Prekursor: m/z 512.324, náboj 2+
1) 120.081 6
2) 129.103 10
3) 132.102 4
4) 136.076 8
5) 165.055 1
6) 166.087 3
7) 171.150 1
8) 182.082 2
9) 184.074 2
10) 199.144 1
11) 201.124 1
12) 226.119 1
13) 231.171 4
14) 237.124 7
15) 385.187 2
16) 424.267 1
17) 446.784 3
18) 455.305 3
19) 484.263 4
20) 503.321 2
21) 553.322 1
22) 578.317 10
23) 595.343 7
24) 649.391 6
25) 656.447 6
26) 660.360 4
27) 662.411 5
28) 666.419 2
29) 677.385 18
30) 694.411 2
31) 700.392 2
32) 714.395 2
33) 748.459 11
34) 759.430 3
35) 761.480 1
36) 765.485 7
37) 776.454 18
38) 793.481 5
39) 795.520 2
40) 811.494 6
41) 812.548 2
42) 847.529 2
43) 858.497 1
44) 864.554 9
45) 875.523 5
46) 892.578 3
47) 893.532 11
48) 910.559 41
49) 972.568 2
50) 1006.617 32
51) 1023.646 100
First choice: NPRARVVVL
How sure: confident, 99%
PTMs: none; Formula: C45H82N16O11; Share of listed intensity explained: 51%; Bonds covered: 7 of 8; Protein match: Small ribosomal subunit protein mS35 (MRPS35, P82673); Location: 165-173; Organism: Homo sapiens
What each peak is: 132.102 -> y1+, 231.171 -> y2+, 455.305 -> y8++, 503.321 -> parent-H2O++, 578.317 -> b5-NH3+, 595.343 -> b5+, 656.447 -> y6+, 666.419 -> a6+, 677.385 -> b6-NH3+, 694.411 -> b6+, 765.485 -> a7+, 776.454 -> b7-NH3+, 793.481 -> b7+, 795.520 -> y7-NH3+, 812.548 -> y7+, 875.523 -> b8-NH3+, 892.578 -> y8-NH3+, 1023.646 -> parent+

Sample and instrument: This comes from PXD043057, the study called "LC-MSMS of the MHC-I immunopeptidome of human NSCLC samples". Taxon: Homo sapiens. The sample: material: lung tumor tissue; clinical group: non-small cell lung carcinoma; extract: MHC class I immunoprecipitation (W6/32), eluted peptides. No digest: the peptides were measured without adding a protease. Tandem mass spectra were obtained on orbitrap.